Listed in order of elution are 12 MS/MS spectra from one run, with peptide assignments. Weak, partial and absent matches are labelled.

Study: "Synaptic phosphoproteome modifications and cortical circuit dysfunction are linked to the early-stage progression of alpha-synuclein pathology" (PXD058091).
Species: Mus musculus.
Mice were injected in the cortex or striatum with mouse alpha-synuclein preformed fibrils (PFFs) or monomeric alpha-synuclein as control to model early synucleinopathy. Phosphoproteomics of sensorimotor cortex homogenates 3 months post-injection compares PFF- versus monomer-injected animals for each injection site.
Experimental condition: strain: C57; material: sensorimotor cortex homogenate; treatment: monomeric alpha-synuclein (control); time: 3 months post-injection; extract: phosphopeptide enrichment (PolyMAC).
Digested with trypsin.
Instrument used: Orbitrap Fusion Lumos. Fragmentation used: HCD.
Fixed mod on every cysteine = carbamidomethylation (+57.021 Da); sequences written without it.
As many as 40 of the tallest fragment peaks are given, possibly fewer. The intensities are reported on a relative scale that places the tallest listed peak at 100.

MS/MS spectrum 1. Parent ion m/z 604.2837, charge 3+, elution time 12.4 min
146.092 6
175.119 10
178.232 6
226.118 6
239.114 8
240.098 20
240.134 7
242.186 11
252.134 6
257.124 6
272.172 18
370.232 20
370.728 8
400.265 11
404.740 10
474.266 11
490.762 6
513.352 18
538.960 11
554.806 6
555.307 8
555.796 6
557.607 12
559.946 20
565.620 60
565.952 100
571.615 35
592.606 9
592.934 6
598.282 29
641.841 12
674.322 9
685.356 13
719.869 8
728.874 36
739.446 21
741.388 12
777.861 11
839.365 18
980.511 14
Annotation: 175.12 -> y1, 239.11 -> b2-H2O, 240.10 -> b2-NH3, 242.19 -> internal LK, 257.12 -> b2, 272.17 -> y2, 400.27 -> y3, 404.74 -> y7-H3PO4²⁺, 490.76 -> y9-H3PO4²⁺, 513.35 -> y4, 554.81 -> y10-H3PO4²⁺, 598.28 -> prec-H2O³⁺, 641.84 -> y12-H3PO4²⁺, 685.36 -> y13-H3PO4²⁺, 728.87 -> y14-H3PO4²⁺, 739.45 -> y6, 777.86 -> y14²⁺, 980.51 -> y9-H3PO4
Proposed peptide: QQSSSSKGDS[Phospho]PELKPR, secure
Matched intensity: 40%

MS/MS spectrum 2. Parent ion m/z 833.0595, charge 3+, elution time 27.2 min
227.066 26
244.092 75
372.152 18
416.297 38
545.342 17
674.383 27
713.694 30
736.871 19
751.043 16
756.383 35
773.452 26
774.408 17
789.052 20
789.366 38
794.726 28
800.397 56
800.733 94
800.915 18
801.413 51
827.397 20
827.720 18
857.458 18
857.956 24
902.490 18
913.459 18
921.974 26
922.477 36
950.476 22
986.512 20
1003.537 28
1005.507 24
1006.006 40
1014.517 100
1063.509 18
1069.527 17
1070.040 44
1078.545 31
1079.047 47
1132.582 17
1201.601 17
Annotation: 227.07 -> b2-NH3, 244.09 -> b2, 372.15 -> b3, 827.40 -> prec-NH3³⁺, 1063.51 -> y19²⁺
Proposed peptide: DQQEQNRNGKTDTNNPGPEINK, uncertain

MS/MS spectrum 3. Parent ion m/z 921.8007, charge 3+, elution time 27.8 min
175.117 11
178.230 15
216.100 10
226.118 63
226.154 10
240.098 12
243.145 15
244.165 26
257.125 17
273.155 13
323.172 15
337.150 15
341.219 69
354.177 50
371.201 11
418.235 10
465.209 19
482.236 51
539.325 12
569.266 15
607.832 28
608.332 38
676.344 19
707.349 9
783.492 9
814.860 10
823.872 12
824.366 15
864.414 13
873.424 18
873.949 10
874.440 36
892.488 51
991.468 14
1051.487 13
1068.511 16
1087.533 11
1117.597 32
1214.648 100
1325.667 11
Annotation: 216.10 -> internal QS, 226.12 -> internal PQ, 226.15 -> y2-H2O, 244.17 -> y2, 257.13 -> internal QQ, 323.17 -> internal QPP, 341.22 -> y3, 354.18 -> b5-H2O, 482.24 -> b6-H2O, 539.33 -> y5, 569.27 -> b7-H2O, 607.83 -> y11²⁺, 608.33 -> y11²⁺ iso1, 676.34 -> internal PQQQPP, 707.35 -> internal PQQQPQ, 892.49 -> y8, 1051.49 -> b11-NH3, 1068.51 -> b11, 1117.60 -> y10, 1214.65 -> y11, 1325.67 -> y12-NH3
Proposed peptide: GSGVAQSPQQQPQQQPPQPQQPTPPK, probable
Matched intensity: 71%

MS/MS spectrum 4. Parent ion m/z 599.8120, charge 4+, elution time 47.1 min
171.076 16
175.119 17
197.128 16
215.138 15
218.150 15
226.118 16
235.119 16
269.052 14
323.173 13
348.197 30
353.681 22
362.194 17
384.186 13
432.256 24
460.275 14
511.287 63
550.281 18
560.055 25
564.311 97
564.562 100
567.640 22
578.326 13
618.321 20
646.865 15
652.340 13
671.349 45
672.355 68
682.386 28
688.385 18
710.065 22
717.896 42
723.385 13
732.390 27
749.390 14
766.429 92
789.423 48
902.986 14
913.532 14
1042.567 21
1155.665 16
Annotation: 171.08 -> b2-H3PO4, 197.13 -> internal PV, 218.15 -> y2, 269.05 -> b2, 348.20 -> y9³⁺, 460.28 -> y4, 511.29 -> y14³⁺, 578.33 -> y10²⁺, 646.87 -> y11²⁺, 672.36 -> y6, 682.39 -> y12²⁺, 710.07 -> y20³⁺, 717.90 -> y13²⁺, 766.43 -> y14²⁺, 913.53 -> y8, 1042.57 -> y9, 1155.67 -> y10
Proposed peptide: TS[Phospho]PVKSNAPAAHLEIKPDELAK, probable / T[Phospho]SPVKSNAPAAHLEIKPDELAK, outside chance
The doubt is over which residue is modified.
Matched intensity: 44%

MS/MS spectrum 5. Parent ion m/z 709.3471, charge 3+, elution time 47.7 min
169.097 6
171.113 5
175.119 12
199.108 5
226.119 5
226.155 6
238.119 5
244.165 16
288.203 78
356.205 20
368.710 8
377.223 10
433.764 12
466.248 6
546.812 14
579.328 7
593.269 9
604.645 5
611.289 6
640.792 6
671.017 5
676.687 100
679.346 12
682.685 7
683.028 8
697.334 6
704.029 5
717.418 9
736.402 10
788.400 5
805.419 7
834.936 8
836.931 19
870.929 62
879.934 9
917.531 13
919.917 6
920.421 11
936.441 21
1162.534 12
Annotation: 175.12 -> y1, 288.20 -> y2, 356.21 -> b3, 368.71 -> y6-NH3²⁺, 377.22 -> y6²⁺, 433.76 -> y7²⁺, 546.81 -> y9²⁺, 579.33 -> internal PPRDL, 676.69 -> prec-H3PO4³⁺, 679.35 -> b6, 788.40 -> y14-H3PO4²⁺, 836.93 -> y15-H3PO4²⁺, 870.93 -> b16-H3PO4²⁺, 919.92 -> b16²⁺, 920.42 -> b16²⁺ iso1, 936.44 -> b9-H3PO4, 1162.53 -> b11-H3PO4
Proposed peptide: AQRPPEGMS[Phospho]PELPPRDLR, probable
Matched intensity: 71%

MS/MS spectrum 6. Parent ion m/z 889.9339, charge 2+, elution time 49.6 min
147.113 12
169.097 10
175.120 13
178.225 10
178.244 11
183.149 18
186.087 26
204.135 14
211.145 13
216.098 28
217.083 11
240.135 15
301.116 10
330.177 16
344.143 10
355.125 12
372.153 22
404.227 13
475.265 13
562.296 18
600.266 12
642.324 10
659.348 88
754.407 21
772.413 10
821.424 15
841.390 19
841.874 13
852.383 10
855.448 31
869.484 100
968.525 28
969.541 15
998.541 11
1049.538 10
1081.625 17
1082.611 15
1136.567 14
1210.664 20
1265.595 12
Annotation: 147.11 -> y1, 186.09 -> b2, 204.14 -> y2, 301.12 -> internal NAD, 355.13 -> b4-NH3, 372.15 -> b4, 600.27 -> b6, 754.41 -> y7-H3PO4, 852.38 -> y7, 855.45 -> y8-H3PO4, 1081.63 -> y10-H3PO4, 1210.66 -> y11-H3PO4
Proposed peptide: ANADVEIITPRS[Phospho]PMGK, probable / ANADVEIIT[Phospho]PRSPMGK, outside chance
The doubt is over which residue is modified.
Matched intensity: 27%

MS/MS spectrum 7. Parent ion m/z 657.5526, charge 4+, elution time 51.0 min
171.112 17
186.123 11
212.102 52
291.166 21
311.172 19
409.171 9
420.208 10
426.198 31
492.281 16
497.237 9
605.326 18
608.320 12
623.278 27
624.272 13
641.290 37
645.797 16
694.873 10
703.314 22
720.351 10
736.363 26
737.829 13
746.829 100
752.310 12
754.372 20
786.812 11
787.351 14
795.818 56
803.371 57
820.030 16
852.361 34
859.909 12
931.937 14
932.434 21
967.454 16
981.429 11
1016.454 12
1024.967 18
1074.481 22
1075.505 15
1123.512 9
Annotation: 171.11 -> b2, 186.12 -> y2-H2O, 212.10 -> internal PN, 291.17 -> y3, 311.17 -> internal VPN, 420.21 -> y4, 426.20 -> internal PNVD, 497.24 -> internal PNVDA, 605.33 -> y6, 645.80 -> y12-H3PO4²⁺, 720.35 -> y7, 746.83 -> y14-H3PO4²⁺, 752.31 -> y13²⁺, 786.81 -> y14-H2O²⁺, 787.35 -> y22³⁺, 795.82 -> y14²⁺, 803.37 -> y15-H3PO4²⁺, 852.36 -> y15²⁺, 859.91 -> y16-H3PO4²⁺, 931.94 -> y18-H3PO4²⁺, 932.43 -> y18-H3PO4²⁺ iso1, 967.45 -> y19-H3PO4²⁺, 1016.45 -> y19²⁺, 1024.97 -> y20-H3PO4²⁺, 1123.51 -> y21²⁺
Proposed peptide: AVPNVDAGSIISDTERS[Phospho]DDGKESGK, uncertain / AVPNVDAGSIISDT[Phospho]ERSDDGKESGK, uncertain
The doubt is over which residue is modified.

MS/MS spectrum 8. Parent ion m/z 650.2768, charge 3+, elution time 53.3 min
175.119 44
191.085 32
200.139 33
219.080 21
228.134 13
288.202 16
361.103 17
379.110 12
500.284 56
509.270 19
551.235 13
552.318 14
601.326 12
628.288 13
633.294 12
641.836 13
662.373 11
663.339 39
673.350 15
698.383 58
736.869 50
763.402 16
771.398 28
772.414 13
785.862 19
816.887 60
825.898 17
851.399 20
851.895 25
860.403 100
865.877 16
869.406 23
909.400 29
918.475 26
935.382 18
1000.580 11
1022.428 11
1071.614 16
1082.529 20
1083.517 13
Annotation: 175.12 -> y1, 191.09 -> a2, 219.08 -> b2, 361.10 -> b3-H2O, 379.11 -> b3, 500.28 -> y4, 601.33 -> y5, 663.34 -> y12-H3PO4²⁺, 698.38 -> y6, 736.87 -> y13-H3PO4²⁺, 785.86 -> y13²⁺, 816.89 -> y14-H3PO4²⁺, 860.40 -> y15-H3PO4²⁺, 865.88 -> y14²⁺, 909.40 -> y15²⁺, 935.38 -> b8-H2O, 1082.53 -> y10-H3PO4
Proposed peptide: MSCFSRPSMS[Phospho]PTPLDR, favoured / MSCFSRPS[Phospho]MSPTPLDR, outside chance
The doubt is over which residue is modified.

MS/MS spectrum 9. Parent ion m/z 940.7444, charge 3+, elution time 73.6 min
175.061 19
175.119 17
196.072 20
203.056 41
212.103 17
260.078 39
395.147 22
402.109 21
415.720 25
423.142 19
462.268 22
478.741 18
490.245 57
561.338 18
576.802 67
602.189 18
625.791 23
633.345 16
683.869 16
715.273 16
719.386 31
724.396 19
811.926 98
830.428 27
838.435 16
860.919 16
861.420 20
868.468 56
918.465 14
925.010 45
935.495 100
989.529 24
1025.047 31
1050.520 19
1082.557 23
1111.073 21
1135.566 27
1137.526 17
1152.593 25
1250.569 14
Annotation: 175.12 -> y1, 415.72 -> y7²⁺, 478.74 -> y9-H3PO4²⁺, 490.25 -> y4, 576.80 -> y11-H3PO4²⁺, 625.79 -> y11²⁺, 633.35 -> y12-H3PO4²⁺, 683.87 -> y13-H3PO4²⁺, 719.39 -> y14-H3PO4²⁺, 811.93 -> y16-H3PO4²⁺, 830.43 -> y7, 860.92 -> y16²⁺, 861.42 -> y16²⁺ iso1, 868.47 -> y17-H3PO4²⁺, 925.01 -> y18-H3PO4²⁺, 989.53 -> y19-H3PO4²⁺, 1025.05 -> y20-H3PO4²⁺, 1082.56 -> y21-H3PO4²⁺, 1111.07 -> y22-H3PO4²⁺, 1152.59 -> y11-H3PO4, 1250.57 -> y11
Proposed peptide: SS[Phospho]SCGDAELLGQATLPVGS[Phospho]PSRPMSR, uncertain / SSS[Phospho]CGDAELLGQATLPVGS[Phospho]PSRPMSR, outside chance / S[Phospho]SSCGDAELLGQATLPVGS[Phospho]PSRPMSR, outside chance
The doubt is over which residue is modified.

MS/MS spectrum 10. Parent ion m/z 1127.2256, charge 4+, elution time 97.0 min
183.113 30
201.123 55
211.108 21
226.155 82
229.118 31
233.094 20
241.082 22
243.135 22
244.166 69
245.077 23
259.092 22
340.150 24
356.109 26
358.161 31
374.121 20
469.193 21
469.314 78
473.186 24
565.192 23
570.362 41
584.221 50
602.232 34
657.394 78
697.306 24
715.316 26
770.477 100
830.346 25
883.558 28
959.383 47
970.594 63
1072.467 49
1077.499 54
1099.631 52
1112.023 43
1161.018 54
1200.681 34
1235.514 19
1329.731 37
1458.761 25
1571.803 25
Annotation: 201.12 -> a2, 211.11 -> b2-H2O, 226.16 -> y2-H2O, 229.12 -> b2, 241.08 -> internal EE-H2O, 243.14 -> internal EL, 244.17 -> y2, 245.08 -> internal ED, 259.09 -> internal EE, 340.15 -> b3-H2O, 356.11 -> internal EED-H2O, 358.16 -> b3, 374.12 -> internal EED, 469.19 -> b4-H2O, 469.31 -> y4, 473.19 -> internal VEED, 570.36 -> y5, 584.22 -> b5-H2O, 602.23 -> b5, 657.39 -> y6, 697.31 -> b6-H2O, 715.32 -> b6, 770.48 -> y7, 830.35 -> b7, 883.56 -> y8, 959.38 -> b8, 970.59 -> y9, 1072.47 -> b9, 1099.63 -> y10, 1161.02 -> y21-H3PO4²⁺, 1200.68 -> y11, 1329.73 -> y12, 1458.76 -> y13, 1571.80 -> y14-H2O
Proposed peptide: EVEEDLDELYDSLEMYNPS[Phospho]DS[Phospho]GPEMEETESILSTPKPK, probable
Matched intensity: 88%

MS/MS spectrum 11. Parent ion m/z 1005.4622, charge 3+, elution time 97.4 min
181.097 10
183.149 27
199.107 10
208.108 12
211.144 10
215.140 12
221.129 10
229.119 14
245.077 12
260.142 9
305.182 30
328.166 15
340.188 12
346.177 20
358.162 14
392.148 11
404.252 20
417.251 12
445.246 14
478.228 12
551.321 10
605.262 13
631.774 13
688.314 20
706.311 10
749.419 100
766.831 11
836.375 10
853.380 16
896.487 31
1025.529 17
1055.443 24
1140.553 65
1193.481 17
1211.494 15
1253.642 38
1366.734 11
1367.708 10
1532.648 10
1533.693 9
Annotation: 181.10 -> internal PT-H2O, 183.15 -> internal PI-CO, 199.11 -> internal PT, 211.14 -> internal PI, 229.12 -> internal ID, 245.08 -> internal DE, 260.14 -> b2, 305.18 -> y3, 328.17 -> internal FPT-H2O, 340.19 -> internal PIE, 346.18 -> internal FPT, 358.16 -> internal IDE, 392.15 -> internal DEF, 404.25 -> y4, 445.25 -> internal PTFV, 551.32 -> y5, 605.26 -> b5, 706.31 -> b6, 749.42 -> y7, 853.38 -> b7, 896.49 -> y8, 1025.53 -> y9, 1055.44 -> b9, 1140.55 -> y10, 1211.49 -> b11-H3PO4, 1253.64 -> y11, 1366.73 -> y12
Proposed peptide: MKESETFSDSS[Phospho]PIEIIDEFPTFVSAK, favoured / MKESETFSDS[Phospho]SPIEIIDEFPTFVSAK, outside chance
The doubt is over which residue is modified.

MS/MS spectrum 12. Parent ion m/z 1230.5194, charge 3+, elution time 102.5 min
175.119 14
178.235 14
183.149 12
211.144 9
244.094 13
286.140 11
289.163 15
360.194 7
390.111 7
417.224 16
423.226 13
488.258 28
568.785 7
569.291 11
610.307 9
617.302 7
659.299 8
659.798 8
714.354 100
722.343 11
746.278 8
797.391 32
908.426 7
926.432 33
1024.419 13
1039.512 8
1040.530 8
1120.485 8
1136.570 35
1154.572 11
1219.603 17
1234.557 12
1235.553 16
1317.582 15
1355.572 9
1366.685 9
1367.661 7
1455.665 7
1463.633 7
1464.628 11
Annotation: 175.12 -> y1, 183.15 -> internal PI-CO, 211.14 -> internal PI, 244.09 -> internal QD, 286.14 -> internal LGD, 289.16 -> y2, 360.19 -> b3-H2O, 390.11 -> internal CDN, 417.22 -> y3, 488.26 -> y4, 568.79 -> y10-H3PO4²⁺, 617.30 -> y5, 659.30 -> y11-H3PO4²⁺, 659.80 -> y11-H3PO4²⁺ iso1, 714.35 -> y6, 722.34 -> b6, 797.39 -> y7-H3PO4, 926.43 -> y8-H3PO4, 1024.42 -> y8, 1039.51 -> y9-H3PO4, 1120.49 -> y9-NH3, 1136.57 -> y10-H3PO4, 1234.56 -> y10, 1235.55 -> y10 iso1, 1317.58 -> y11-H3PO4, 1355.57 -> b11
Proposed peptide: LTYSQEMCDNIQDMLGDLFT[Phospho]PIET[Phospho]PEAQNR, probable
Matched intensity: 77%